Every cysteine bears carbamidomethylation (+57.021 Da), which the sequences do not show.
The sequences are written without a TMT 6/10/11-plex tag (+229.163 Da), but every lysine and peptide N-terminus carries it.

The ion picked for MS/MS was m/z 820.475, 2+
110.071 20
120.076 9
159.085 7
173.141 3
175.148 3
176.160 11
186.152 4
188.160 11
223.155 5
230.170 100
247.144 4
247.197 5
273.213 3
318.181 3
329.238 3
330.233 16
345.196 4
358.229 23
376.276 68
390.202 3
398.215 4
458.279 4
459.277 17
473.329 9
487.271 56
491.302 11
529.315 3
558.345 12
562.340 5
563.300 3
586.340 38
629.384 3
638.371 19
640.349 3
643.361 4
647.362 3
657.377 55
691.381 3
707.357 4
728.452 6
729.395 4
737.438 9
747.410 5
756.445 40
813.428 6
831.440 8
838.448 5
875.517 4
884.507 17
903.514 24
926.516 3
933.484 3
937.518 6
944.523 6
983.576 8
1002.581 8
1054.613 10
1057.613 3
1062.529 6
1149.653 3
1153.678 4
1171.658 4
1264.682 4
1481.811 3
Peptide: QEVAVFVFDK
ID confidence: confident, 99%
Close rivals: -
Mods: only the fixed ones | Molecular formula: C72[13C]8H124N14[15N]2O20 | Theoretical neutral mass: 1638.9387 Da | Share of listed intensity explained: 74% | Backbone bonds with an ion: 9 of 9 | Precursor neutral mass: 1638.935 Da
Peaks accounted for:
110.071 20 unassigned
120.076 9 unassigned
159.085 7 unassigned
173.141 3 unassigned
175.148 3 unassigned
176.160 11 unassigned
186.152 4 unassigned
188.160 11 unassigned
223.155 5 unassigned
230.170 100 cleaved tag
247.144 4 int VF
247.197 5 unassigned
273.213 3 unassigned
318.181 3 int AVF
329.238 3 unassigned
330.233 16 a1
345.196 4 unassigned
358.229 23 b1
376.276 68 y1
390.202 3 unassigned
398.215 4 unassigned
458.279 4 unassigned
459.277 17 a2
473.329 9 unassigned
487.271 56 b2
491.302 11 y2
529.315 3 unassigned
558.345 12 a3
562.340 5 unassigned
563.300 3 unassigned
586.340 38 b3
629.384 3 a4
638.371 19 y3
640.349 3 b4-NH3
643.361 4 unassigned
647.362 3 unassigned
657.377 55 b4
691.381 3 unassigned
707.357 4 unassigned
728.452 6 a5
729.395 4 unassigned
737.438 9 y4
747.410 5 unassigned
756.445 40 b5
813.428 6 unassigned
831.440 8 unassigned
838.448 5 unassigned
875.517 4 a6
884.507 17 y5
903.514 24 b6
926.516 3 unassigned
933.484 3 unassigned
937.518 6 unassigned
944.523 6 unassigned
983.576 8 y6
1002.581 8 b7
1054.613 10 y7
1057.613 3 unassigned
1062.529 6 unassigned
1149.653 3 b8
1153.678 4 y8
1171.658 4 unassigned
1264.682 4 b9
1481.811 3 unassigned

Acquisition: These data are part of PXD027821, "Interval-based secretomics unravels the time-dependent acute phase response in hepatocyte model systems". The origin of the sample is Homo sapiens. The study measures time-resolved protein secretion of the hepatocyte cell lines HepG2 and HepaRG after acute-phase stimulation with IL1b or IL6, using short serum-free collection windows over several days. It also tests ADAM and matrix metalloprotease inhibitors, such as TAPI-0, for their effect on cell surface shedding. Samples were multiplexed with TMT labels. The sample: material: secretome (cell culture supernatant). Proteolytic enzyme: trypsin. Run on Q Exactive.